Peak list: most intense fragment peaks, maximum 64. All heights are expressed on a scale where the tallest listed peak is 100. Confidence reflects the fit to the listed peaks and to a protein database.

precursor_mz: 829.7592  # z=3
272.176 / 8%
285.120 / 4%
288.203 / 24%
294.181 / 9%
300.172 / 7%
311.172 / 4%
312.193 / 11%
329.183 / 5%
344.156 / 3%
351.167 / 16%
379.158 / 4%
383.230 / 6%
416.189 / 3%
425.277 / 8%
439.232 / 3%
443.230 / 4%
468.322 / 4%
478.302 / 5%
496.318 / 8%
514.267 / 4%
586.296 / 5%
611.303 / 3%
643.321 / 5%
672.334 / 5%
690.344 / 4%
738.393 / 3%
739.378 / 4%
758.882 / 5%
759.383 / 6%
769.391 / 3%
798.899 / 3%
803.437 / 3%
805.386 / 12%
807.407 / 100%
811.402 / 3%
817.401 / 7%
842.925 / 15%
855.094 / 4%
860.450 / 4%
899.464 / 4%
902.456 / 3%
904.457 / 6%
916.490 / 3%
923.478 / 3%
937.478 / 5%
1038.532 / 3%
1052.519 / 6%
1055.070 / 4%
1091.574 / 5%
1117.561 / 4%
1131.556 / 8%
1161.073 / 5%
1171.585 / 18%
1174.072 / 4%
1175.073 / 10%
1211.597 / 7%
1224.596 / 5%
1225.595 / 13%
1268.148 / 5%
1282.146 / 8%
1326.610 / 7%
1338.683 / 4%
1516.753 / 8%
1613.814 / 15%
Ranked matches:
1) ASGYPTIIAPPTFPASFHSAADLR	0.90
Modified residues: none
Elemental formula: C115H171N29O33
Precursor mass error: -1.5 ppm
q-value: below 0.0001
Source protein: Dehydratase (BHS09_23085, A0A4Y6AQQ4)
Protein positions: 45-68
Taxon: Myxococcus xanthus
Precursor neutral mass: 2486.256 Da
Order taken from the database: A1-Y4, P5-I7, P11-F13, P14-F17, H18-D22, L23-R24
Assigned peaks: y2 288.203 | y7 769.391 | y11 1171.585 | y11(2+) 586.296 | y14 1516.753 | y14(2+) 758.882 | y15 1613.814 | y15(2+) 807.407 | y16(2+) 842.925 | y17(2+) 899.464 | y20(2+) 1055.070 | b4 379.158 | b7 690.344 | b8 803.437 | y15-17(2+) 798.899 | b7-18 672.334 | a4 351.167 | internal PTI-18 294.181 | internal PTI 312.193 | internal PTII 425.277 | internal PPTF 443.230 | internal PTFPA 514.267 | y14(2+) isotope 759.383

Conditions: Sampled organism(s): Myxococcus xanthus. The sample: material: cells; treatment: biotin 100 µM and cephalexin 35 µg/ml; time: 4 h; medium: 1% CTT liquid medium; extract: streptavidin enrichment of biotinylated proteins, on-bead tryptic digest. For digestion, trypsin was used. Mass spectrometer: Orbitrap Exploris 480. Fragmentation method: HCD.